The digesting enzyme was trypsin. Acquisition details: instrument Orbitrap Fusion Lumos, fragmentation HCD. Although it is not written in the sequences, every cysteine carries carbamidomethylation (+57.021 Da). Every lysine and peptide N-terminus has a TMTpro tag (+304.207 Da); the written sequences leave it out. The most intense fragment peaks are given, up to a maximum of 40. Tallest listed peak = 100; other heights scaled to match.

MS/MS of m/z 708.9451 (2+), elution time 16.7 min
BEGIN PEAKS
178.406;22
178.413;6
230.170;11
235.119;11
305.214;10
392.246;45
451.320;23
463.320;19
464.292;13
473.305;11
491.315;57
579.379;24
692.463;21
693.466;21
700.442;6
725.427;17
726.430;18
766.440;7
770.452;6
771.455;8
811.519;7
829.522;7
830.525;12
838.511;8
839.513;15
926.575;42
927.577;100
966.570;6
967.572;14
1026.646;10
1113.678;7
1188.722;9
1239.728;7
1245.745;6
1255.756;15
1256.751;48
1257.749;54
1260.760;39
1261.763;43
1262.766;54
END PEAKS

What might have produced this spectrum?
SVPHLQK
Conf.: confident, 99%

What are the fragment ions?
  305.214 intact tag
  392.246 b1
  451.320 y1
  463.320 a2
  473.305 b2-H2O
  491.315 b2
  579.379 y2
  692.463 y3
  725.427 b4
  829.522 y4
  838.511 b5
  926.575 y5
  966.570 b6